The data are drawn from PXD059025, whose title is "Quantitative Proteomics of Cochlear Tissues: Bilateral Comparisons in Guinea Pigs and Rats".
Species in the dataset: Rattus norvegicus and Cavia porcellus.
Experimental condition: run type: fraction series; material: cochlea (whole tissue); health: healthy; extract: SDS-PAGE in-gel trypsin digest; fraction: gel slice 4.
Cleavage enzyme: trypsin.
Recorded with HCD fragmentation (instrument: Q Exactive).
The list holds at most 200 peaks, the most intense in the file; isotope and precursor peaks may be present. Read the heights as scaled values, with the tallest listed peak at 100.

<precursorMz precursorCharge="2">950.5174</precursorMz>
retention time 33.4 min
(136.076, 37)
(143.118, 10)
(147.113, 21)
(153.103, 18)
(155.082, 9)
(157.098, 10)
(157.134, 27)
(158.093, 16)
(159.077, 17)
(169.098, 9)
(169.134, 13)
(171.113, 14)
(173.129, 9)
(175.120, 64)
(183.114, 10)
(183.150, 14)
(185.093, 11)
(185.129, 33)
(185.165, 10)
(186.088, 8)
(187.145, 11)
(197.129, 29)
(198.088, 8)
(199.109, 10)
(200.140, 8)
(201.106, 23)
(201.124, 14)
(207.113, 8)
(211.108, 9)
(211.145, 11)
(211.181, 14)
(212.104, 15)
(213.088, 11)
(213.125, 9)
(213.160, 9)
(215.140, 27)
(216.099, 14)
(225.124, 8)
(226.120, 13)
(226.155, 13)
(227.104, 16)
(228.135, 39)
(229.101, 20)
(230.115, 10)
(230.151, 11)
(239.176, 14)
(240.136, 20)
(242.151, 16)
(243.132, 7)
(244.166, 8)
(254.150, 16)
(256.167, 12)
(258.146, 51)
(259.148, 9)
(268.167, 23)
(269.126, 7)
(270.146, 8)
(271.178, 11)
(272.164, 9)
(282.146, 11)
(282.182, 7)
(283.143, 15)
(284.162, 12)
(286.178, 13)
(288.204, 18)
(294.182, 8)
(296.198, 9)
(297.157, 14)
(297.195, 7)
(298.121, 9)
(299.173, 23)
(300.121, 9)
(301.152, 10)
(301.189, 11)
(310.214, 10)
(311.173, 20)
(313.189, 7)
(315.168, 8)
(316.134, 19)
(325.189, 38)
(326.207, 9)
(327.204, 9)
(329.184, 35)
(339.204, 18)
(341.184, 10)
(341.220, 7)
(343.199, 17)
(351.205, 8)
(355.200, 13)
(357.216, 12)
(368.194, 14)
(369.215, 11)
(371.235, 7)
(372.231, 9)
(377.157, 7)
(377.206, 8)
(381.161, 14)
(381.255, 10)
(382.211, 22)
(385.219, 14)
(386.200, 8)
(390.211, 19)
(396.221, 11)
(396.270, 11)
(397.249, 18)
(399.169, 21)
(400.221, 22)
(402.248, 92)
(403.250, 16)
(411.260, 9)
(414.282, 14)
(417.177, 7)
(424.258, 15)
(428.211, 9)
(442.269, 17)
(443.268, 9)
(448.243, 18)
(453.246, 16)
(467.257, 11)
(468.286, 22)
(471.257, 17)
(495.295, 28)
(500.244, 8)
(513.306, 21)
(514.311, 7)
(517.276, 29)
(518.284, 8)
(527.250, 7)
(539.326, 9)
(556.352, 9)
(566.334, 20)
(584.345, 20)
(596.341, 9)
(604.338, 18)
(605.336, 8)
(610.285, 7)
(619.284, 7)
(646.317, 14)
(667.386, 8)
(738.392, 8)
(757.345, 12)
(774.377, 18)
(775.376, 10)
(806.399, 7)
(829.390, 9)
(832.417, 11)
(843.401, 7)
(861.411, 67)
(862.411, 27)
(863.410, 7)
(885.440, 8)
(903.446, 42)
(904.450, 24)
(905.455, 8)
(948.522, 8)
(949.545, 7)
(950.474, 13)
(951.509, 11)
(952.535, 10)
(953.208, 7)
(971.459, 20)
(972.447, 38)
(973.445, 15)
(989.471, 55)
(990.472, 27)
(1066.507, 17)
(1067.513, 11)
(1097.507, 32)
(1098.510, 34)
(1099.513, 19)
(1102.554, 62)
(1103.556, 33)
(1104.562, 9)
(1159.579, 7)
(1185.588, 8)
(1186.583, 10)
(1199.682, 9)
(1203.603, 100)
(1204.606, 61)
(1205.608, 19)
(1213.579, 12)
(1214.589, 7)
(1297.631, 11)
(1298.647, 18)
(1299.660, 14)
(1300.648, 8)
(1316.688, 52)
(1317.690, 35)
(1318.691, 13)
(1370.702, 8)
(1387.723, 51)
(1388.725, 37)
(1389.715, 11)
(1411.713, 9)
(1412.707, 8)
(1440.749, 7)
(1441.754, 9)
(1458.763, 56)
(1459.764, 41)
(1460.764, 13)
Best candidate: ALTGVAALTIQSQEDNLR [0.99]
Theoretical neutral mass: 1899.0062 Da
Mass error: +7.4 ppm
Precursor neutral mass: 1899.020 Da
Fragment ions: {"1203.603": "y10", "402.248": "y3", "861.411": "y7", "175.120": "y1", "1102.554": "y9", "1204.606": "y10 iso1", "1458.763": "y13", "989.471": "y8", "1316.688": "y11", "258.146": "internal-TGV", "1387.723": "y12", "1459.764": "y13 iso1", "228.135": "internal-NL", "972.447": "y8-NH3", "325.189": "b4-H2O", "1388.725": "y12 iso1", "329.184": "internal-IQS", "1317.690": "y11 iso1", "185.129": "b2", "1103.556": "y9 iso1", "517.276": "y4", "197.129": "internal-LT-H2O", "495.295": "b6-H2O", "862.411": "y7 iso1", "157.134": "a2", "215.140": "internal-LT", "990.472": "y8 iso1", "299.173": "internal-GVAA", "268.167": "b3-H2O", "513.306": "b6", "566.334": "b7-H2O", "971.459": "y8-H2O", "311.173": "internal-IQS-H2O", "584.345": "b7", "240.136": "internal-TGV-H2O", "1205.608": "y10 iso2", "288.204": "y2", "774.377": "y6", "159.077": "internal-TG", "442.269": "b5", "343.199": "b4", "403.250": "y3 iso1", "254.150": "internal-LTG-H2O", "242.151": "internal-IQ", "158.093": "y1-NH3", "973.445": "y8-NH3 iso1", "424.258": "b5-H2O", "216.099": "internal-QS", "646.317": "y5", "385.219": "y3-NH3", "1460.764": "y13 iso2", "1318.691": "y11 iso2", "286.178": "b3", "757.345": "y6-NH3", "256.167": "internal-AAL", "357.216": "internal-AALT", "271.178": "y2-NH3", "187.145": "internal-LT-CO", "1186.583": "y10-NH3", "775.376": "y6 iso1", "157.098": "internal-GV", "556.352": "a7", "259.148": "internal-TGV iso1", "272.164": "internal-LTG", "443.268": "b5 iso1", "1104.562": "y9 iso2", "1441.754": "y13-H2O iso1", "200.140": "internal-NL-CO", "198.088": "internal-QS-H2O", "1185.588": "y10-H2O", "518.284": "y4 iso1", "500.244": "y4-NH3", "1370.702": "y12-NH3", "843.401": "y7-H2O", "863.410": "y7 iso2", "1440.749": "y13-H2O", "514.311": "b6 iso1"}
Probable second peptide in the scan: AVPMSTVFYPSDGVATEK/2 at m/z 949.97, with y1 147.113, b2 171.113, y3 377.206, y4 448.243, y6 604.338, y9 903.446, y10 1066.507, y11 1213.579